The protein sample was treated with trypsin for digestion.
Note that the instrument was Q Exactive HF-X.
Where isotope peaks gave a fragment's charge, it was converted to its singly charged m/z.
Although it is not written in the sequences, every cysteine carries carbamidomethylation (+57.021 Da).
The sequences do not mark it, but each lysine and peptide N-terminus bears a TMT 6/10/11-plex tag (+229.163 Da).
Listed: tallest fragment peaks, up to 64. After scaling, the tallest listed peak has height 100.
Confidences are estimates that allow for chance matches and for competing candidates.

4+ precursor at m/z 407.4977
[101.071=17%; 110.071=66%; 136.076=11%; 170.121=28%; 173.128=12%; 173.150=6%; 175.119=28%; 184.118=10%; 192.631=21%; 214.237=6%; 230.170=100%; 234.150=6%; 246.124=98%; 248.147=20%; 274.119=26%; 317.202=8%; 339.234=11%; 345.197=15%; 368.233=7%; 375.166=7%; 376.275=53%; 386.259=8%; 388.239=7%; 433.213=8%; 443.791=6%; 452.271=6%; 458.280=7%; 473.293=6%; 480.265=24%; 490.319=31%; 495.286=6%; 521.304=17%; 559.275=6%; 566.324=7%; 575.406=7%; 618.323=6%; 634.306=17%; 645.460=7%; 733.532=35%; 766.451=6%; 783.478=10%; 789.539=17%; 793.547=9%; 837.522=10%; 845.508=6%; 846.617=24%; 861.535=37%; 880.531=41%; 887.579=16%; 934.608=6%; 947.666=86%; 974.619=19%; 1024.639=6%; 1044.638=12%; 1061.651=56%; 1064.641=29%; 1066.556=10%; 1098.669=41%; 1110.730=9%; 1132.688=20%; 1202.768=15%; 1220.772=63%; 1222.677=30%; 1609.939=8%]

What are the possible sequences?
HQASISELKR
Reliability: 99%

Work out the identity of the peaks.
101.071 = imm. Q, 110.071 = imm. H, 175.119 = y1, 184.118 = b1++, 230.170 = whole tag, 248.147 = b2++, 339.234 = a1, 495.286 = b2, 566.324 = b3, 645.460 = y3, 861.535 = y5, 974.619 = y6, 1061.651 = y7, 1132.688 = y8

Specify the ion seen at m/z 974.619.
The peak at m/z 974.619 belongs to y6, i.e. the last 6 residues (ISELKR), charge 1+.